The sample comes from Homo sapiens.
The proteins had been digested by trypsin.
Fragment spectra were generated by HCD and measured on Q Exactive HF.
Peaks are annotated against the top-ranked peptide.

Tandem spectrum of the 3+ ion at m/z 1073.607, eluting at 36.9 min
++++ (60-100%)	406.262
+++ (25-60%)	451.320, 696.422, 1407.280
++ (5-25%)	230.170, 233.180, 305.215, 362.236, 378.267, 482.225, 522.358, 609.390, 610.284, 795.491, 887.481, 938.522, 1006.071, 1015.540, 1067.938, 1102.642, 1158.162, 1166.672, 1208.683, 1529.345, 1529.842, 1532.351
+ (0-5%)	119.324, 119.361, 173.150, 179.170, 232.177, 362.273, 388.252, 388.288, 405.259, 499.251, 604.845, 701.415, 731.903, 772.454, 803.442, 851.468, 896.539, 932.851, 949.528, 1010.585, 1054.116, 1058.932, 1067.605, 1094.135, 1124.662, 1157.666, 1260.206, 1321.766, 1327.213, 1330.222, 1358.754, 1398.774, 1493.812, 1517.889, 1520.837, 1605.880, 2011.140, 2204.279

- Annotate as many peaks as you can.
  305.22 -> cleaved tag, 378.27 -> a1, 406.26 -> b1, 451.32 -> y1, 482.23 -> PPTAD internal, 522.36 -> y2, 604.85 -> y9++, 609.39 -> y3, 610.28 -> PPTADQ internal, 696.42 -> y4, 701.42 -> b4, 731.90 -> b11++, 772.45 -> b5, 795.49 -> y5, 851.47 -> b14++, 887.48 -> b6, 896.54 -> y6, 938.52 -> y25+++, 949.53 -> b16++, 1006.07 -> b17++, 1010.59 -> y7, 1015.54 -> b7, 1054.12 -> y18++, 1067.61 -> parent-H2O+++, 1067.94 -> parent-NH3+++, 1094.14 -> y19-NH3++, 1102.64 -> y19++, 1157.67 -> y20-H2O++, 1158.16 -> y20-NH3++, 1166.67 -> y20++, 1208.68 -> y9, 1321.77 -> y10, 1358.75 -> y24++, 1398.77 -> y25-NH3++, 1407.28 -> y25++, 1517.89 -> y12, 2011.14 -> b17, 2204.28 -> y19

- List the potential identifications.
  {"(tmtpro)-TPPTADQPPPRPAAPVLPTNTVSSAK(tmtpro)": "99%"}